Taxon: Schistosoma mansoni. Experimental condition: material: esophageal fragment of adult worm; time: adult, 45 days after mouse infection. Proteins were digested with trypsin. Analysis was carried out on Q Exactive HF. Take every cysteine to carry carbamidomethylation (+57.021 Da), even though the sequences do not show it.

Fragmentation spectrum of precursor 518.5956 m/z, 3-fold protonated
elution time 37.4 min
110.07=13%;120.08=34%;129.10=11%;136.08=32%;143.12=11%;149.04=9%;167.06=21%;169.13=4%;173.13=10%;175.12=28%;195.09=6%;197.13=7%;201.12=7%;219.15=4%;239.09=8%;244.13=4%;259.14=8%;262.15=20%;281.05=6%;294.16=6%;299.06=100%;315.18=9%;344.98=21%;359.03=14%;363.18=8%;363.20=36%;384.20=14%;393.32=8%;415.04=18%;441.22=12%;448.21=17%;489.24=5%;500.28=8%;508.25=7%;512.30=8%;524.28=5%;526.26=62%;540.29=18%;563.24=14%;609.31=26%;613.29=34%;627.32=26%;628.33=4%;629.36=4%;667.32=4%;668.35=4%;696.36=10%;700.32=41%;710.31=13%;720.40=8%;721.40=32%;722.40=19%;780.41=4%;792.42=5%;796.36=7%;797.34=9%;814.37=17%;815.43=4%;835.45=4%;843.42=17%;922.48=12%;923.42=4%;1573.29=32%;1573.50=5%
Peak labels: 175.12 y1, 262.15 y2, 363.20 y3, 526.26 y4, 613.29 y5, 700.32 y6, 814.37 y7, 384.20 b3, 441.22 b4, 540.29 b5, 627.32 b6, 508.25 y4-H2O, 796.36 y7-H2O, 797.34 y7-NH3, 609.31 b6-H2O, 722.40 b7-H2O, 219.15 a2, 512.30 a5, 173.13 int SI-CO, 195.09 int HG, 201.12 int SI, 244.13 int GVS, 294.16 int VHG, 110.07 imm(H), 120.08 imm(F), 136.08 imm(Y)
Potential peptides:
1) FVHGVSINSSYTSR	confident
Calculated monoisotopic mass: 1552.7634 Da; Matched intensity: 51%; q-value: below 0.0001; Taxon: Schistosoma mansoni; Observed mass: 1552.765 Da